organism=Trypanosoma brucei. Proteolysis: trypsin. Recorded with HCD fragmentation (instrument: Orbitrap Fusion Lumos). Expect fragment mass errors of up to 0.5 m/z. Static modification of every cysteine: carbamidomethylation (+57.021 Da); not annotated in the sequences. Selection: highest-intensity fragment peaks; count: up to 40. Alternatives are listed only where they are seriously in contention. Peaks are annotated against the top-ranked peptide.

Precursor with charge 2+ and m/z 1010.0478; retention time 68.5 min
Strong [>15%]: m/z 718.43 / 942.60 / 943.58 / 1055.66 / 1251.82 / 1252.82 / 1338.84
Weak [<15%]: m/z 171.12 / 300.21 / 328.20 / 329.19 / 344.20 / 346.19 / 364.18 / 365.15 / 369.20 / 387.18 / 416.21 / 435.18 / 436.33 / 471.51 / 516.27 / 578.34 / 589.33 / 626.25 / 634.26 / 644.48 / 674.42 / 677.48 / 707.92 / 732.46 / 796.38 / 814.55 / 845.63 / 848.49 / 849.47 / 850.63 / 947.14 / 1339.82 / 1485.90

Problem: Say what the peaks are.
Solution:
m/z 171.12: b2
m/z 300.21: b3
m/z 369.20: b4-H2O
m/z 387.18: b4
m/z 516.27: b5-H2O
m/z 578.34: y6
m/z 626.25: y13++
m/z 677.48: y7
m/z 845.63: y9
m/z 848.49: b8-NH3
m/z 942.60: y10
m/z 943.58: y10 isotope
m/z 1055.66: y11
m/z 1251.82: y13
m/z 1252.82: y13 isotope
m/z 1338.84: y14
m/z 1339.82: y14 isotope
m/z 1485.90: y15

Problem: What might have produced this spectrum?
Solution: {"AVESFFSPVLPPAVASATTK": "near certain, 99%"}

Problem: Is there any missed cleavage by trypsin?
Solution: Zero missed sites.